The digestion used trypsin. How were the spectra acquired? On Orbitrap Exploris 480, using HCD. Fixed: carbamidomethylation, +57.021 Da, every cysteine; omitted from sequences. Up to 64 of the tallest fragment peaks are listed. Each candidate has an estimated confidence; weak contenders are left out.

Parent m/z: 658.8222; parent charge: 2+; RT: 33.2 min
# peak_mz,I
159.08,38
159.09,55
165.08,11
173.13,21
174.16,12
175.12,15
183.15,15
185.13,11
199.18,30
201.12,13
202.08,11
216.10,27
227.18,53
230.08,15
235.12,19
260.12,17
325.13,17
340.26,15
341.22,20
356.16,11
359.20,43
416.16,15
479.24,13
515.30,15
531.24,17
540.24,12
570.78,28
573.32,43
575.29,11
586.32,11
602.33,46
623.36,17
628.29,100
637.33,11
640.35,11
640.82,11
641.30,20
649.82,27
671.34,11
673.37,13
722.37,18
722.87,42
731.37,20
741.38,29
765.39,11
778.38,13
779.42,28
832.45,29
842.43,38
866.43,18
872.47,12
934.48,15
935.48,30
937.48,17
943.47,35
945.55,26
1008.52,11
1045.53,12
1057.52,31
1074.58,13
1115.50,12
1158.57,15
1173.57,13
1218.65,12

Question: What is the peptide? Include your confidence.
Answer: SATNTTLPHMLM (very high, 99%)

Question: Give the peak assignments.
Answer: 531.24 (y4), 628.29 (y5), 741.38 (y6), 842.43 (y7), 943.47 (y8), 1057.52 (y9), 1158.57 (y10), 159.08 (b2), 260.12 (b3), 570.78 (y10-H2O²⁺), 356.16 (b4-H2O), 671.34 (b7-H2O), 575.29 (b11-H2O²⁺), 649.82 (precursor-H2O²⁺), 479.24 (internal LPHM)

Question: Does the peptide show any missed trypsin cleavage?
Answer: None present.

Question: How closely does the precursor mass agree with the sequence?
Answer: With a calculated m/z of 658.8205, the error comes to +2.6 ppm.

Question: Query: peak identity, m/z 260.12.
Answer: The identity of the m/z 260.12 peak is b3: the first 3 residues (SAT), charge 1+.

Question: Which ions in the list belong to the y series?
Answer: y4, y5, y6, y7, y8, y9 and y10.